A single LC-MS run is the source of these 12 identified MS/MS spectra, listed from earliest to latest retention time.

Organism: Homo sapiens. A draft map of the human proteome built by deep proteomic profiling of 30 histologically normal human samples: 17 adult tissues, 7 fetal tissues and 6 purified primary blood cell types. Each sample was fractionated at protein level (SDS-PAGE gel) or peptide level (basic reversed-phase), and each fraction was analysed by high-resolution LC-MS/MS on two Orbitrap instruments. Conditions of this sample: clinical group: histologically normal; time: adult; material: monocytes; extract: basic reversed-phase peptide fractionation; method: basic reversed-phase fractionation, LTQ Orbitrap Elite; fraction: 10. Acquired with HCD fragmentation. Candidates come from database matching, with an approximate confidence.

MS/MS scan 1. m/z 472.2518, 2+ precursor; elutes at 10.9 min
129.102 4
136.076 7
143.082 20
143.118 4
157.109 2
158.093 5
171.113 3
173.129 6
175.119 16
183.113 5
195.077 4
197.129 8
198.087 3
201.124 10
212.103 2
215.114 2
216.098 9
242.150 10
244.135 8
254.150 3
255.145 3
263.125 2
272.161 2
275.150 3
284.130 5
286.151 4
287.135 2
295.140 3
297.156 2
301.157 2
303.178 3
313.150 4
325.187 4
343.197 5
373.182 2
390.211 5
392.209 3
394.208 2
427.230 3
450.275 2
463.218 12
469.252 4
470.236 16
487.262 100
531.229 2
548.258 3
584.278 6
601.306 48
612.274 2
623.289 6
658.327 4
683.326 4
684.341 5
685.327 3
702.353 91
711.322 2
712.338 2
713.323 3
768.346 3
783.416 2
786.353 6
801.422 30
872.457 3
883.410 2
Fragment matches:
m/z 175.119: y1
m/z 303.178: y2
m/z 390.211: y3
m/z 487.262: y4
m/z 244.135: y4²⁺
m/z 601.306: y5
m/z 301.157: y5²⁺
m/z 702.353: y6
m/z 801.422: y7
m/z 872.457: y8
m/z 143.082: b2
m/z 242.150: b3
m/z 343.197: b4
m/z 157.109: y1-H2O
m/z 158.093: y1-NH3
m/z 286.151: y2-NH3
m/z 373.182: y3-NH3
m/z 469.252: y4-H2O
m/z 470.236: y4-NH3
m/z 584.278: y5-NH3
m/z 684.341: y6-H2O
m/z 685.327: y6-NH3
m/z 783.416: y7-H2O
m/z 392.209: y7-H2O²⁺
m/z 325.187: b4-H2O
m/z 143.118: internal AV-CO
m/z 171.113: internal AV
m/z 173.129: internal VT-CO
m/z 183.113: internal VT-H2O
m/z 198.087: internal TN-H2O
m/z 201.124: internal VT
m/z 212.103: internal NP
m/z 216.098: internal TN
m/z 254.150: internal AVT-H2O
m/z 272.161: internal AVT
m/z 295.140: internal TNP-H2O
m/z 313.150: internal TNP
Proposed peptide: AAVTNPSQR
Conf.: high, 99%
Monoisotopic mass: 942.4883 Da

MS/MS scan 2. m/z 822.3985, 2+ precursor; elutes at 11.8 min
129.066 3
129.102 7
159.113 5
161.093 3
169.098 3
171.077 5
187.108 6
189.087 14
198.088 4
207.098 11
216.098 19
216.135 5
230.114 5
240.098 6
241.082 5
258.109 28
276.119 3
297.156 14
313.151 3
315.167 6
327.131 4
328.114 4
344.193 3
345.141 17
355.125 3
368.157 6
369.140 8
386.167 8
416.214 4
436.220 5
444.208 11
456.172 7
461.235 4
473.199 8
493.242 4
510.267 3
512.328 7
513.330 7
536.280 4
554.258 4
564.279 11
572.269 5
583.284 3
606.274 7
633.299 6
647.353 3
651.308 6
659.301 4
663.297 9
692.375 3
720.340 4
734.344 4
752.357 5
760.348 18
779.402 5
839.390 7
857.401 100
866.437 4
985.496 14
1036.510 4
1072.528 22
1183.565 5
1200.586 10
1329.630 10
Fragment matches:
m/z 207.098: y2
m/z 606.274: y7
m/z 663.297: y8
m/z 760.348: y9
m/z 857.401: y10
m/z 985.496: y11
m/z 1072.528: y12
m/z 1200.586: y13
m/z 1329.630: y14
m/z 187.108: b2
m/z 315.167: b3
m/z 444.208: b4
m/z 572.269: b5
m/z 659.301: b6
m/z 189.087: y2-H2O
m/z 276.119: y3-H2O
m/z 839.390: y10-H2O
m/z 1183.565: y13-NH3
m/z 720.340: y15-H2O²⁺
m/z 169.098: b2-H2O
m/z 297.156: b3-H2O
m/z 554.258: b5-H2O
m/z 866.437: b8-H2O
m/z 159.113: a2
m/z 416.214: a4
m/z 129.066: internal GA
m/z 198.088: internal SQ-H2O
m/z 216.098: internal SQ
m/z 216.135: internal SK
m/z 230.114: internal QE-CO
m/z 240.098: internal QE-H2O
m/z 258.109: internal QE
m/z 313.151: internal PSGA
m/z 327.131: internal SQE-H2O
m/z 344.193: internal QSK
m/z 345.141: internal SQE
m/z 368.157: internal QEQ-H2O
m/z 386.167: internal QEQ
m/z 436.220: internal PPGPS
m/z 473.199: internal SQEQ
m/z 493.242: internal PPGPSG
Proposed peptide: VSQEQSKPPGPSGASTS
Conf.: high, 99%
Monoisotopic mass: 1642.7798 Da

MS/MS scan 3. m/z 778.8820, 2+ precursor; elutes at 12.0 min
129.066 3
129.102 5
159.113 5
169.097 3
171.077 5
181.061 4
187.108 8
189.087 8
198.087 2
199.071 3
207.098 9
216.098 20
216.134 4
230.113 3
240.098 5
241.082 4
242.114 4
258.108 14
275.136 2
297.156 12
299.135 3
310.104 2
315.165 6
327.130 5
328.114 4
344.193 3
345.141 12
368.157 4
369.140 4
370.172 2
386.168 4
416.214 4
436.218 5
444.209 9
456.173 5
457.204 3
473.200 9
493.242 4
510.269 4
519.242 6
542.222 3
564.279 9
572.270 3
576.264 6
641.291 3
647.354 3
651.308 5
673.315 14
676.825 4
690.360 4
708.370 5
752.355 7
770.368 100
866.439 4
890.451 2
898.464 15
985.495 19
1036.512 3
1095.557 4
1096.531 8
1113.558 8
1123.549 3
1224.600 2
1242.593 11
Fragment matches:
m/z 207.098: y2
m/z 519.242: y6
m/z 576.264: y7
m/z 673.315: y8
m/z 770.368: y9
m/z 898.464: y10
m/z 985.495: y11
m/z 1113.558: y12
m/z 1242.593: y13
m/z 187.108: b2
m/z 315.165: b3
m/z 444.209: b4
m/z 572.270: b5
m/z 189.087: y2-H2O
m/z 752.355: y9-H2O
m/z 1096.531: y12-NH3
m/z 676.825: y14-H2O²⁺
m/z 169.097: b2-H2O
m/z 297.156: b3-H2O
m/z 641.291: b6-H2O
m/z 866.439: b8-H2O
m/z 159.113: a2
m/z 416.214: a4
m/z 129.066: internal GA
m/z 198.087: internal SQ-H2O
m/z 216.098: internal SQ
m/z 216.134: internal SK
m/z 230.113: internal QE-CO
m/z 240.098: internal QE-H2O
m/z 242.114: internal GPS
m/z 258.108: internal QE
m/z 299.135: internal GPSG
m/z 327.130: internal SQE-H2O
m/z 344.193: internal QSK
m/z 345.141: internal SQE
m/z 368.157: internal QEQ-H2O
m/z 386.168: internal QEQ
m/z 436.218: internal PPGPS
m/z 473.200: internal SQEQ
m/z 493.242: internal PPGPSG
Proposed peptide: VSQEQSKPPGPSGAST
Conf.: high, 99%
Monoisotopic mass: 1555.7478 Da

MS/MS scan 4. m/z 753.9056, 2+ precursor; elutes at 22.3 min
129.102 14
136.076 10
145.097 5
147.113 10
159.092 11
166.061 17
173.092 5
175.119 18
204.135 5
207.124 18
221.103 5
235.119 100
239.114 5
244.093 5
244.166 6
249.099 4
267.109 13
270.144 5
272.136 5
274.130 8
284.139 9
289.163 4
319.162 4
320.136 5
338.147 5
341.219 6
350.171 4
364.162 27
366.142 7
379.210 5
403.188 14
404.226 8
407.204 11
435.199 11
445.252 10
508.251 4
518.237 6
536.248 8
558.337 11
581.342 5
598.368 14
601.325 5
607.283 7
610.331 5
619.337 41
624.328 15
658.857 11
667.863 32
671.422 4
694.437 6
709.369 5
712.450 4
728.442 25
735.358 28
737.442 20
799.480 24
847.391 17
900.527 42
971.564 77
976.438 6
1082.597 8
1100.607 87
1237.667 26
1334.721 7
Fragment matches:
m/z 175.119: y1
m/z 289.163: y2
m/z 445.252: y4
m/z 558.337: y5
m/z 671.422: y6
m/z 728.442: y7
m/z 799.480: y8
m/z 900.527: y9
m/z 971.564: y10
m/z 1100.607: y11
m/z 1237.667: y12
m/z 619.337: y12²⁺
m/z 1334.721: y13
m/z 667.863: y13²⁺
m/z 173.092: b2
m/z 270.144: b3
m/z 407.204: b4
m/z 536.248: b5
m/z 607.283: b6
m/z 272.136: y2-NH3
m/z 1082.597: y11-H2O
m/z 610.331: y12-H2O²⁺
m/z 658.857: y13-H2O²⁺
m/z 518.237: b5-H2O
m/z 145.097: a2
m/z 379.210: a4
m/z 508.251: a5
m/z 207.124: internal PH-CO
m/z 235.119: internal PH
m/z 239.114: internal HE-CO
m/z 249.099: internal HE-H2O
m/z 267.109: internal HE
m/z 320.136: internal HEA-H2O
m/z 338.147: internal HEA
m/z 341.219: internal GIIG
m/z 364.162: internal PHE
m/z 435.199: internal APHE
Proposed peptide: TAPHEATAGIIGVNR
Conf.: high, 99%
Monoisotopic mass: 1505.7950 Da

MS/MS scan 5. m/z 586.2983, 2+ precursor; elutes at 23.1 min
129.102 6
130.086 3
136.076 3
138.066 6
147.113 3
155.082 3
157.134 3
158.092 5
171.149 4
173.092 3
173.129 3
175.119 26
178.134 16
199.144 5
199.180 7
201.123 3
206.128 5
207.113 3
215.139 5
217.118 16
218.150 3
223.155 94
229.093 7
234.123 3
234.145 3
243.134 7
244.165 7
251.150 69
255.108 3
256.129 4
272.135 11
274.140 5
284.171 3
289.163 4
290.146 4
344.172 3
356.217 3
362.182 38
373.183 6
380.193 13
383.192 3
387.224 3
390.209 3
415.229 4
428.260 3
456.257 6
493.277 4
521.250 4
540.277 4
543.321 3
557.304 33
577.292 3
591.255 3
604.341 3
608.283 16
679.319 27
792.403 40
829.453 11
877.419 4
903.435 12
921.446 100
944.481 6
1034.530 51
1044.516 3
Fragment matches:
m/z 175.119: y1
m/z 289.163: y2
m/z 390.209: y3
m/z 521.250: y4
m/z 608.283: y5
m/z 679.319: y6
m/z 792.403: y7
m/z 921.446: y8
m/z 1034.530: y9
m/z 251.150: b2
m/z 380.193: b3
m/z 493.277: b4
m/z 158.092: y1-NH3
m/z 272.135: y2-NH3
m/z 373.183: y3-NH3
m/z 591.255: y5-NH3
m/z 903.435: y8-H2O
m/z 362.182: b3-H2O
m/z 223.155: a2
m/z 577.292: parent-H2O²⁺
m/z 215.139: internal LE-CO
m/z 243.134: internal LE
m/z 356.217: internal LEL
Proposed peptide: HLELASMTNR
Conf.: high, 99%
Monoisotopic mass: 1170.5815 Da

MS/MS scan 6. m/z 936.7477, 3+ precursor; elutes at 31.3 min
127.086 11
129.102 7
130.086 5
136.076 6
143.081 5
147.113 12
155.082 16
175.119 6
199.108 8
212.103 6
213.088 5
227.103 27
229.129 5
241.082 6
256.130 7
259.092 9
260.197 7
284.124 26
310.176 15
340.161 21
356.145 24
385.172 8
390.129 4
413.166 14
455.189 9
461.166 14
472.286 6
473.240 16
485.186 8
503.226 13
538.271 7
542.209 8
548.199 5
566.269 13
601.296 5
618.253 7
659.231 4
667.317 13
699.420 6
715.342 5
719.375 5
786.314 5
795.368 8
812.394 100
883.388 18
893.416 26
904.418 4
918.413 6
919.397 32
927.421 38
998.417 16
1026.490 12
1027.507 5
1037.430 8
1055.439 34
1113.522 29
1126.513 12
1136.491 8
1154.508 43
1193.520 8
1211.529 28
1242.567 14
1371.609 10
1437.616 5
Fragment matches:
m/z 147.113: y1
m/z 310.176: y2
m/z 473.240: y3
m/z 601.296: y4
m/z 715.342: y5
m/z 812.394: y6
m/z 927.421: y7
m/z 1026.490: y8
m/z 1113.522: y9
m/z 1242.567: y10
m/z 1371.609: y11
m/z 143.081: b2
m/z 566.269: b6
m/z 667.317: b7
m/z 883.388: b9
m/z 998.417: b10
m/z 1055.439: b11
m/z 1154.508: b12
m/z 1211.529: b13
m/z 1437.616: b15
m/z 129.102: y1-H2O
m/z 130.086: y1-NH3
m/z 795.368: y6-NH3
m/z 1037.430: b11-H2O
m/z 1136.491: b12-H2O
m/z 1193.520: b13-H2O
m/z 538.271: a6
m/z 1126.513: a12
m/z 127.086: internal GP-CO
m/z 155.082: internal GP
m/z 199.108: internal PE-CO
m/z 212.103: internal PN
m/z 213.088: internal DP
m/z 227.103: internal PE
m/z 241.082: internal EE-H2O
m/z 259.092: internal EE
m/z 284.124: internal GPE
m/z 340.161: internal HTT
m/z 356.145: internal PEE
m/z 413.166: internal GPEE
m/z 455.189: internal HTTD
m/z 485.186: internal PEEE
m/z 503.226: internal PNQY
m/z 136.076: imm. Y
Proposed peptide: AAATNHTTDN(deam)GVGPEEESVDPNQYYK
Conf.: high, 99%
Monoisotopic mass: 2807.2158 Da

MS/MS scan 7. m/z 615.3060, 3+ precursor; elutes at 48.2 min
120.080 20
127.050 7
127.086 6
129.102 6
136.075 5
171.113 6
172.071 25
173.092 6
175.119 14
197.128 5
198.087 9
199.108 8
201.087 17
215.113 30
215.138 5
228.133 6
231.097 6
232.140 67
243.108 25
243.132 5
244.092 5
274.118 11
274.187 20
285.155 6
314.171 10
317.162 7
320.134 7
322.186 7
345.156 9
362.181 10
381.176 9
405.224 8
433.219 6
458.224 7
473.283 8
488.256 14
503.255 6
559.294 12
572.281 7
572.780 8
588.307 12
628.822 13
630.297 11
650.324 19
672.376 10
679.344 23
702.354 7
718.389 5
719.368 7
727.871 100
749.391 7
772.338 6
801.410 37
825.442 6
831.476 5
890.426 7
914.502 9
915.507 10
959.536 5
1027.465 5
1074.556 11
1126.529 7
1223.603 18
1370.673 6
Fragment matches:
m/z 175.119: y1
m/z 232.140: y2
m/z 630.297: y5
m/z 458.224: y7²⁺
m/z 572.281: y9²⁺
m/z 628.822: y10²⁺
m/z 679.344: y11²⁺
m/z 727.871: y12²⁺
m/z 801.410: y13²⁺
m/z 172.071: b3
m/z 243.108: b4
m/z 215.113: y2-NH3
m/z 1027.465: y8-NH3
m/z 1126.529: y9-NH3
m/z 171.113: internal PT-CO
m/z 197.128: internal TI-H2O
m/z 199.108: internal PT
m/z 215.138: internal TI
m/z 120.080: imm. F
m/z 572.780: y9²⁺ M+1
Proposed peptide: GGGAFPTIVEREPWDGR
Conf.: high, 99%
Monoisotopic mass: 1842.9013 Da

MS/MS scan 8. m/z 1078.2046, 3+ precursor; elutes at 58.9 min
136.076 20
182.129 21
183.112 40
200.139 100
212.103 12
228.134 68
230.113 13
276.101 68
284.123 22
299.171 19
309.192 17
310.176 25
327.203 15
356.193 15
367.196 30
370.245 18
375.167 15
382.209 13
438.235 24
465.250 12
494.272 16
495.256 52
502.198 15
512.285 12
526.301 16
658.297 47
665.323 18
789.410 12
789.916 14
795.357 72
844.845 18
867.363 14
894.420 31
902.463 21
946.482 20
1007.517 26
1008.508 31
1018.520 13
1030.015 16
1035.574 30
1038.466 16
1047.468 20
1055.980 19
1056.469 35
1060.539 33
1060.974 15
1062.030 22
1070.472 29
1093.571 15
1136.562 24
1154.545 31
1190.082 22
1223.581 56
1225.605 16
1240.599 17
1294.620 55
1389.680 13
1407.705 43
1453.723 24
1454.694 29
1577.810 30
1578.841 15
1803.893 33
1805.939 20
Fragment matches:
m/z 276.101: y2
m/z 502.198: y4
m/z 658.297: y5
m/z 795.357: y6
m/z 894.420: y7
m/z 1007.517: y8
m/z 1136.562: y9
m/z 1223.581: y10
m/z 1294.620: y11
m/z 1407.705: y12
m/z 1577.810: y14
m/z 789.410: y14²⁺
m/z 1803.893: y16
m/z 902.463: y16²⁺
m/z 1154.545: y22²⁺
m/z 1190.082: y23²⁺
m/z 1240.599: y24²⁺
m/z 1389.680: y27²⁺
m/z 1453.723: y29²⁺
m/z 228.134: b2
m/z 327.203: b3
m/z 512.285: b6
m/z 309.192: b3-H2O
m/z 310.176: b3-NH3
m/z 367.196: b4-NH3
m/z 438.235: b5-NH3
m/z 494.272: b6-H2O
m/z 495.256: b6-NH3
m/z 1093.571: b12-H2O
m/z 200.139: a2
m/z 212.103: internal QT-H2O
m/z 230.113: internal QT
m/z 284.123: internal PEG
m/z 299.171: internal GLQ
m/z 789.916: y14²⁺ M+1
Proposed peptide: QVVGAGLQTAGESGSSPEGLLASELVHRPEPC(cam)
Conf.: high, 99%
Monoisotopic mass: 3231.5830 Da

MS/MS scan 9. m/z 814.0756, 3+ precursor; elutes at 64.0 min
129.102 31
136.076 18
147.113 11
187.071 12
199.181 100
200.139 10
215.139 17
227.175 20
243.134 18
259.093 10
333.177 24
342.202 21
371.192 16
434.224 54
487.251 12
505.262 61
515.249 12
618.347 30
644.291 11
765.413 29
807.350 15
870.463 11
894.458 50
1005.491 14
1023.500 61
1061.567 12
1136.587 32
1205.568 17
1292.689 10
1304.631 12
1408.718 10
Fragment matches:
m/z 147.113: y1
m/z 333.177: y3
m/z 434.224: y4
m/z 505.262: y5
m/z 618.347: y6
m/z 765.413: y7
m/z 894.458: y8
m/z 1023.500: y9
m/z 1136.587: y10
m/z 227.175: b2
m/z 342.202: b3
m/z 870.463: b8
m/z 1205.568: b11
m/z 1304.631: b12
m/z 129.102: y1-H2O
m/z 487.251: y5-H2O
m/z 1005.491: y9-H2O
m/z 199.181: a2
m/z 187.071: internal DA
m/z 200.139: internal AK
m/z 215.139: internal IE-CO
m/z 243.134: internal IE
m/z 259.093: internal EE
m/z 371.192: internal IDAA
m/z 136.076: imm. Y
Proposed peptide: LIDAAKEEYN(deam)GVIEEFLATGEK
Conf.: high, 99%
Monoisotopic mass: 2439.2057 Da

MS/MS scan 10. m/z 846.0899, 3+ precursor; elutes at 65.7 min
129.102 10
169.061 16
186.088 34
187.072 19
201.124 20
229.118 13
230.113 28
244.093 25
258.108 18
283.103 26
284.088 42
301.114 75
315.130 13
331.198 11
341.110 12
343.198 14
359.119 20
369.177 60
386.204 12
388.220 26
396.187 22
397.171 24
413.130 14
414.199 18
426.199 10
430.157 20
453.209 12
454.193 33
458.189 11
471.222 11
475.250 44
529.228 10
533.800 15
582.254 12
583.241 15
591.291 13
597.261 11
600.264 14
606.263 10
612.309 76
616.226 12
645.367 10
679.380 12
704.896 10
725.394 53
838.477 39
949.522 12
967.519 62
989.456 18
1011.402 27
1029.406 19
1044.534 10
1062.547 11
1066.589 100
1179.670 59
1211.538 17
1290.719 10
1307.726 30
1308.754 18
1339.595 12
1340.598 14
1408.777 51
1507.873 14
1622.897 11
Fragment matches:
m/z 331.198: y3
m/z 388.220: y4
m/z 475.250: y5
m/z 612.309: y6
m/z 725.394: y7
m/z 838.477: y8
m/z 967.519: y9
m/z 1066.589: y10
m/z 533.800: y10²⁺
m/z 1179.670: y11
m/z 1307.726: y12
m/z 1408.777: y13
m/z 704.896: y13²⁺
m/z 186.088: b2
m/z 301.114: b3
m/z 414.199: b4
m/z 471.222: b5
m/z 600.264: b6
m/z 1029.406: b10
m/z 129.102: y1-H2O
m/z 1290.719: y12-NH3
m/z 645.367: y12-H2O²⁺
m/z 169.061: b2-NH3
m/z 283.103: b3-H2O
m/z 284.088: b3-NH3
m/z 396.187: b4-H2O
m/z 397.171: b4-NH3
m/z 453.209: b5-H2O
m/z 454.193: b5-NH3
m/z 582.254: b6-H2O
m/z 583.241: b6-NH3
m/z 1011.402: b10-H2O
m/z 386.204: a4
m/z 187.072: internal GE
m/z 201.124: internal VT
m/z 229.118: internal DI
m/z 230.113: internal TQ
m/z 244.093: internal NE
m/z 258.108: internal GEA
m/z 315.130: internal EAN
m/z 341.110: internal NED-H2O
m/z 343.198: internal TQI
m/z 359.119: internal NED
m/z 430.157: internal ANED
m/z 458.189: internal NEDV
Proposed peptide: QGDIGEANEDVTQIVEILHSGPSK
Conf.: high, 99%
Monoisotopic mass: 2535.2453 Da

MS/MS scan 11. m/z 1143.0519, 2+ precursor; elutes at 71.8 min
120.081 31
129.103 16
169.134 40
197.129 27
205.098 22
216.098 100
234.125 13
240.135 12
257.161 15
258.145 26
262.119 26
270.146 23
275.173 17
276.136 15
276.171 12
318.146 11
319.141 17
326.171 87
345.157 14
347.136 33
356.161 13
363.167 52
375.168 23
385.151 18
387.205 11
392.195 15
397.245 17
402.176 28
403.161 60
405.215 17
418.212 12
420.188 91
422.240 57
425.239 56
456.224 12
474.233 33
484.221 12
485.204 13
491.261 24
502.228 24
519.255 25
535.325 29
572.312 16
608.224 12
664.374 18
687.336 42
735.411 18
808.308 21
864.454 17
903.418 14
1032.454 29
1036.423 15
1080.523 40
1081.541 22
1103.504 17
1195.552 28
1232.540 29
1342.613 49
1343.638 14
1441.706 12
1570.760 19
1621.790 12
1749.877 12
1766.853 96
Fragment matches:
m/z 275.173: y2
m/z 422.240: y3
m/z 535.325: y4
m/z 664.374: y5
m/z 735.411: y6
m/z 864.454: y7
m/z 1080.523: y9
m/z 1195.552: y10
m/z 1342.613: y11
m/z 1441.706: y12
m/z 1766.853: y15
m/z 216.098: b2
m/z 363.167: b3
m/z 420.188: b4
m/z 519.255: b5
m/z 129.103: y1-H2O
m/z 257.161: y2-H2O
m/z 258.145: y2-NH3
m/z 405.215: y3-NH3
m/z 345.157: b3-H2O
m/z 402.176: b4-H2O
m/z 403.161: b4-NH3
m/z 502.228: b5-NH3
m/z 392.195: a4
m/z 491.261: a5
m/z 169.134: internal VP-CO
m/z 197.129: internal VP
m/z 205.098: internal FG
m/z 234.125: internal NF-CO
m/z 262.119: internal NF
m/z 276.136: internal FQ
m/z 319.141: internal NFG
m/z 326.171: internal PVE
m/z 418.212: internal NFGV
m/z 425.239: internal VPVE
m/z 572.312: internal PVEVF
m/z 687.336: internal PVEVFD
m/z 120.081: imm. F
Proposed peptide: TNFGVPVEVFDSEEAEIFQK
Conf.: high, 99%
Monoisotopic mass: 2284.0899 Da

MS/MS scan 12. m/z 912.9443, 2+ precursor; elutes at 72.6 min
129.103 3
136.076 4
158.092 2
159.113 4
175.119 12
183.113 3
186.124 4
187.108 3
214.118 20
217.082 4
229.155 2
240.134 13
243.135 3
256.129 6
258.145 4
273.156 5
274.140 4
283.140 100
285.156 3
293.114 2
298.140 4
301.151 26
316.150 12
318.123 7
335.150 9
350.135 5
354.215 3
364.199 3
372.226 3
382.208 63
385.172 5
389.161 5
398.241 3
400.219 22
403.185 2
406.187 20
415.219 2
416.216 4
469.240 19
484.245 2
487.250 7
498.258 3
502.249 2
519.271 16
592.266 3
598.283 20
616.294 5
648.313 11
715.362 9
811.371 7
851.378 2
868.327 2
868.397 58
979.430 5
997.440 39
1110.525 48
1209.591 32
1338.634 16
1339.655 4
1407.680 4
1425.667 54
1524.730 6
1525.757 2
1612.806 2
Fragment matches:
m/z 175.119: y1
m/z 335.150: y2
m/z 406.187: y3
m/z 519.271: y4
m/z 648.313: y5
m/z 811.371: y6
m/z 868.397: y7
m/z 997.440: y8
m/z 1110.525: y9
m/z 1209.591: y10
m/z 1338.634: y11
m/z 1425.667: y12
m/z 1524.730: y13
m/z 214.118: b2
m/z 301.151: b3
m/z 400.219: b4
m/z 487.250: b5
m/z 616.294: b6
m/z 715.362: b7
m/z 158.092: y1-NH3
m/z 318.123: y2-NH3
m/z 389.161: y3-NH3
m/z 502.249: y4-NH3
m/z 851.378: y7-NH3
m/z 979.430: y8-H2O
m/z 283.140: b3-H2O
m/z 382.208: b4-H2O
m/z 469.240: b5-H2O
m/z 598.283: b6-H2O
m/z 186.124: a2
m/z 273.156: a3
m/z 372.226: a4
m/z 159.113: internal SV-CO
m/z 187.108: internal SV
m/z 217.082: internal SE
m/z 243.135: internal IE
m/z 256.129: internal SVS-H2O
m/z 274.140: internal SVS
m/z 293.114: internal YE
m/z 298.140: internal VSE-H2O
m/z 316.150: internal VSE
m/z 350.135: internal EGY
m/z 403.185: internal SVSE
m/z 415.219: internal VSEV
m/z 136.076: imm. Y
Proposed peptide: (carb)-GLSVSEVIEGYEIAC(cam)R
Conf.: high, 99%
Monoisotopic mass: 1823.8724 Da